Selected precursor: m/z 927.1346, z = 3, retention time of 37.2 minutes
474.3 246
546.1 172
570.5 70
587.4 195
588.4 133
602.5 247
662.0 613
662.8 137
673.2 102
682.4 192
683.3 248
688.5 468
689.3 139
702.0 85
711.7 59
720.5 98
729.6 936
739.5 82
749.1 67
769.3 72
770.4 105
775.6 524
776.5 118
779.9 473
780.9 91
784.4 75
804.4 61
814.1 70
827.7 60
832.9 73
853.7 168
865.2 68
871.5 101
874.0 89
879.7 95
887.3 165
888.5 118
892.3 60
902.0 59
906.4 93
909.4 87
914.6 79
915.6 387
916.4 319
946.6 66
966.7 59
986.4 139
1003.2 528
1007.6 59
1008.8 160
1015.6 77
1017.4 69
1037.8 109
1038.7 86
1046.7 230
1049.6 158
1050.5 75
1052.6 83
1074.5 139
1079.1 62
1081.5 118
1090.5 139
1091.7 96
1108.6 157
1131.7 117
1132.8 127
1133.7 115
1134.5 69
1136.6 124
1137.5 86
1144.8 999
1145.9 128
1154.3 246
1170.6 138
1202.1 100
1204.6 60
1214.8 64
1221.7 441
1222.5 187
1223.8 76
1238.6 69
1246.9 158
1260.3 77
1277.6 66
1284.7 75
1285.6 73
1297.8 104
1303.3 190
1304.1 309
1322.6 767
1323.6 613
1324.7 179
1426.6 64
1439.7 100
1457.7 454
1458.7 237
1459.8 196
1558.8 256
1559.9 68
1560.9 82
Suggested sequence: PAPASEEPVETLTPDLDEISTLDALR [99%]
Calculated mass: 2778.3811 Da
Precursor mass error: +0.3 ppm
Share of listed intensity explained: 58%
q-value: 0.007
Protein match: Flotillin family protein (B2M23_17155, A0AAC9QX03)
Position in protein: 475-500
Precursor neutral mass: 2778.382 Da
Residues the ladder does not order: P1-E7, P8-E10, P14-L16, D17-E18, D23-A24
What each peak is:
ion	m/z
y4	474.3
y5	587.4
b13++	662.0
b7	682.4
y6	688.5
y6 iso1	689.3
y13-H2O++	720.5
y13++	729.6
y7	775.6
y7 iso1	776.5
y14++	779.9
y16++	887.3
b18++	946.6
b19++	1003.2
b10	1007.6
b20-H2O++	1037.8
b20++	1046.7
y19++	1049.6
b11-H2O	1090.5
b11	1108.6
y10	1132.8
y10 iso1	1133.7
b22-H2O++	1144.8
b23-H2O++	1202.1
b12	1221.7
b12 iso1	1222.5
b24++	1246.9
b25++	1303.3
b13	1322.6
b13 iso1	1323.6
y13	1457.7
y13 iso1	1458.7
y14	1558.8
y14 iso1	1559.9

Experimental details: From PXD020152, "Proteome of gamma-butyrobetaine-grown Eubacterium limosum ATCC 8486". The sample was taken from Eubacterium limosum. Peptides were generated by digestion with trypsin. Instrument = Orbitrap Fusion. Fragment m/z values are accurate only to about 0.5.